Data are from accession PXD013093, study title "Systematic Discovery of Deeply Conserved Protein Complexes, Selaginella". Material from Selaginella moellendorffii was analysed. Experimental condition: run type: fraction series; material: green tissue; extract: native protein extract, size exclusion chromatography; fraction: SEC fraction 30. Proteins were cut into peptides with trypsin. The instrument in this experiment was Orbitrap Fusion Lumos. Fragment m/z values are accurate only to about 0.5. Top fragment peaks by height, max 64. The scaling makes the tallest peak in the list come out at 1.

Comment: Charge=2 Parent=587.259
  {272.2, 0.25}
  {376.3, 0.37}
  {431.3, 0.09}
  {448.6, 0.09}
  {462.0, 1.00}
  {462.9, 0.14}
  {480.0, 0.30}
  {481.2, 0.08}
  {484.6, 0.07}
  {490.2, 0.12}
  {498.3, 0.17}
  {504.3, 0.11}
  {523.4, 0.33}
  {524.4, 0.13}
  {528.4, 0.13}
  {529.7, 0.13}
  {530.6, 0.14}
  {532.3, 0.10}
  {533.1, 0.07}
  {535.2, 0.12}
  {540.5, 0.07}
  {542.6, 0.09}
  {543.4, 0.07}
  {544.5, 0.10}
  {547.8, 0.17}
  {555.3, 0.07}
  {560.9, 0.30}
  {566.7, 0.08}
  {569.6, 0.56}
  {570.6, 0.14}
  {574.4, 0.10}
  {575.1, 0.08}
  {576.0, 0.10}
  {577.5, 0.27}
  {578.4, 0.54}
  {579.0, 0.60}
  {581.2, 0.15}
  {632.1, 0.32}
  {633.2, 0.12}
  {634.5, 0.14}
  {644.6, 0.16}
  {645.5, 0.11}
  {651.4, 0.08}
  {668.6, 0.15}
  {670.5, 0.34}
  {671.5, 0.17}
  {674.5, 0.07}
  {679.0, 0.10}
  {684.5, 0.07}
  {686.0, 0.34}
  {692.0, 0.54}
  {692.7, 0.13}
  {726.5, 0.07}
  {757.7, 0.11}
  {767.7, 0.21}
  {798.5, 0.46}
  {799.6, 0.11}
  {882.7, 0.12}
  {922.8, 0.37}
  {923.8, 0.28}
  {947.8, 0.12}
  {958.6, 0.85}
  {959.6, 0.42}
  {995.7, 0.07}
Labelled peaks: y4 = 523.4 | y5 = 670.5 | y6 = 798.5 | y7 = 958.6 | y7++ = 480.0 | b4 = 504.3 | b5 = 651.4 | b5-NH3 = 634.5 | b3 or y3 = 376.3 | p-H2O++ = 578.4 | y4 isotope = 524.4 | y5 isotope = 671.5 | y6 isotope = 799.6 | y7 isotope = 959.6
Candidate: SQC[Carbamidomethyl]QFFSNR
ID confidence: 99%
Close rivals: none found
PTMs: carbamidomethylation on C3; Theoretical neutral mass: 1172.5033 Da; Residues the ladder does not order: S1-Q2, F6-R9